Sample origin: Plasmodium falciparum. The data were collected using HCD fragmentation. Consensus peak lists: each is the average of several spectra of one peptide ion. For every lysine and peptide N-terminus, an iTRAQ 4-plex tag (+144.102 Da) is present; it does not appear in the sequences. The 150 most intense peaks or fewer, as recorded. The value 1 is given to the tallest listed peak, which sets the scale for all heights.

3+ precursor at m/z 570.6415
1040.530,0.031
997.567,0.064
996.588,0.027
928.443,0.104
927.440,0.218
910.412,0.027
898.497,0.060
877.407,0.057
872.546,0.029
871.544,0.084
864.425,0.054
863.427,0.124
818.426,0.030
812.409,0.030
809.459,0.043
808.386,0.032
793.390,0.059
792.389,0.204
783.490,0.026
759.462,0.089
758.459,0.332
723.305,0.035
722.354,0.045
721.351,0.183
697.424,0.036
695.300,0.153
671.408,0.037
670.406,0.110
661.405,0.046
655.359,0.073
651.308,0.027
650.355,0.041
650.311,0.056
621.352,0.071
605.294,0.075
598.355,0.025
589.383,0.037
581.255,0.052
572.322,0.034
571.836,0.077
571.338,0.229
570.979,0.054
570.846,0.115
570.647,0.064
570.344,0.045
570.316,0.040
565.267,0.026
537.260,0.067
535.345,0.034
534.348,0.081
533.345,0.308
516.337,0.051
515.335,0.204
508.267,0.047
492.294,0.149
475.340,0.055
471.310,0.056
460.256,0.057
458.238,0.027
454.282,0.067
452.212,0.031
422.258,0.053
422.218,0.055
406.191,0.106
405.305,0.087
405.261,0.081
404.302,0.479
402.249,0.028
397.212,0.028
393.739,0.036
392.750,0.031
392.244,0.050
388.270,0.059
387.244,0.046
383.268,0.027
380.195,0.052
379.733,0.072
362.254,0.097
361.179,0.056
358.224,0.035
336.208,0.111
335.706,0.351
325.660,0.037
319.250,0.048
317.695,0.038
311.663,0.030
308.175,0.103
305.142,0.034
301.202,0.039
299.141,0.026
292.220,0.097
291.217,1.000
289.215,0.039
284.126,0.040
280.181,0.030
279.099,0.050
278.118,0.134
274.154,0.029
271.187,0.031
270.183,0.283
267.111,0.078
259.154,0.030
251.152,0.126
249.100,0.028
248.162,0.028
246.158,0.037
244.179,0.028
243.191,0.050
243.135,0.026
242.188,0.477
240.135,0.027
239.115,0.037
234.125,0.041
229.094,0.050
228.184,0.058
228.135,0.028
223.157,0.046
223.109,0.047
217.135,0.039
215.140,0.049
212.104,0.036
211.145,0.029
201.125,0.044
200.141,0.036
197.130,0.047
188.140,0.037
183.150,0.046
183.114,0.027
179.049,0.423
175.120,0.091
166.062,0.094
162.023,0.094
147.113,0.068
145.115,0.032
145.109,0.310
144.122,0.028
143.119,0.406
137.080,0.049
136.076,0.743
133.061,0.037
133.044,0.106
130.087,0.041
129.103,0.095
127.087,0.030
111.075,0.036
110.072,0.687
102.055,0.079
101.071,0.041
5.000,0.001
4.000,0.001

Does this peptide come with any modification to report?
No modifications to list.

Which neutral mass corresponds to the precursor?
From (m/z − 1.00728) × 3 we get 1708.903 Da.

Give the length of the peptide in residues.
Number of residues: 11.

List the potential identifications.
1. YNNIYDLHEIK (99%)

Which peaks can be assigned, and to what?
291.22: y1; 404.30: y2; 533.35: y3; 670.41: y4; 335.71: y4^2; 783.49: y5; 308.18: b1; 422.22: b2; 812.41: b5; 927.44: b6; 1040.53: b7; 515.34: y3-H2O; 910.41: b6-NH3; 280.18: a1; 508.27: a3; 570.65: p^3; 380.20: internal LHE; 102.06: E immonium; 110.07: H immonium; 136.08: Y immonium; 145.11: tag ion; 111.08: H immonium M+1; 137.08: Y immonium M+1; 292.22: y1 M+1; 336.21: y4^2 M+1; 405.31: y2 M+1; 516.34: y3-H2O M+1; 534.35: y3 M+1; 535.35: y3 M+2; 570.98: p^3 M+1; 671.41: y4 M+1; 928.44: b6 M+1

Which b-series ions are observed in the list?
b1, b2, b5, b6 and b7.

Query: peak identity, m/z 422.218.
That's b2 at m/z 422.218, in other words the first 2 residues (YN), charge 1+.